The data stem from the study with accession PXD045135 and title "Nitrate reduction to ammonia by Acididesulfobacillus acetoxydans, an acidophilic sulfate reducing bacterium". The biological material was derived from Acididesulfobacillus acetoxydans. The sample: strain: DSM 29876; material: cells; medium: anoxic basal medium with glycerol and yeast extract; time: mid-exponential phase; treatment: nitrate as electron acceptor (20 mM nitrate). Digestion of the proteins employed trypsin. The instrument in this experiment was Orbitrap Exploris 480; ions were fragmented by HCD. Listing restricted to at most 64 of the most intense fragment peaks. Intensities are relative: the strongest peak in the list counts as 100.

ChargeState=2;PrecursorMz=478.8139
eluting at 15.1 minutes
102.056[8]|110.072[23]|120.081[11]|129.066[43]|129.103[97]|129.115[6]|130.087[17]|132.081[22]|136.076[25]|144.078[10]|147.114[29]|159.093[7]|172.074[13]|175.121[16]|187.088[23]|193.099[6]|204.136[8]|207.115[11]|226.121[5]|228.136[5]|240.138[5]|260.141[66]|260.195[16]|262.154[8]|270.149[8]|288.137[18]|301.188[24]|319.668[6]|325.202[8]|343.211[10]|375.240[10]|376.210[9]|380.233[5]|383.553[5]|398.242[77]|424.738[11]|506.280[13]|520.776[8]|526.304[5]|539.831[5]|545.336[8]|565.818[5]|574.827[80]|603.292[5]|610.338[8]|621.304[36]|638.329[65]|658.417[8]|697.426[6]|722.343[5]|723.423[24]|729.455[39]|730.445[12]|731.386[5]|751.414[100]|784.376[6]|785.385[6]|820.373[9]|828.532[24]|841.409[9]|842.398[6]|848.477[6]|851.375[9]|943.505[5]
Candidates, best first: {"KVAGVLELK": "90%"}
Modified residues: none; Monoisotopic mass: 955.6066 Da; Precursor mass error: +6.9 ppm; Intensity explained: 21%; Cleavages seen: 5 of 8; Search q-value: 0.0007; Source protein: ABC transporter (DEACI_0863, A0A8S0WWD9); Species: Acididesulfobacillus acetoxydans
Peak identities:
102.056[8] = immonium E|110.072[23] = n/a|120.081[11] = n/a|129.066[43] = n/a|129.103[97] = y1-18|129.115[6] = n/a|130.087[17] = y1-17|132.081[22] = n/a|136.076[25] = n/a|144.078[10] = n/a|147.114[29] = y1|159.093[7] = n/a|172.074[13] = n/a|175.121[16] = n/a|187.088[23] = n/a|193.099[6] = n/a|204.136[8] = n/a|207.115[11] = n/a|226.121[5] = n/a|228.136[5] = n/a|240.138[5] = n/a|260.141[66] = n/a|260.195[16] = y2|262.154[8] = n/a|270.149[8] = n/a|288.137[18] = n/a|301.188[24] = n/a|319.668[6] = n/a|325.202[8] = n/a|343.211[10] = n/a|375.240[10] = n/a|376.210[9] = n/a|380.233[5] = n/a|383.553[5] = n/a|398.242[77] = n/a|424.738[11] = n/a|506.280[13] = n/a|520.776[8] = n/a|526.304[5] = n/a|539.831[5] = n/a|545.336[8] = n/a|565.818[5] = n/a|574.827[80] = n/a|603.292[5] = n/a|610.338[8] = n/a|621.304[36] = n/a|638.329[65] = n/a|658.417[8] = y6|697.426[6] = b7|722.343[5] = n/a|723.423[24] = n/a|729.455[39] = y7|730.445[12] = n/a|731.386[5] = n/a|751.414[100] = n/a|784.376[6] = n/a|785.385[6] = n/a|820.373[9] = n/a|828.532[24] = y8|841.409[9] = n/a|842.398[6] = n/a|848.477[6] = n/a|851.375[9] = n/a|943.505[5] = n/a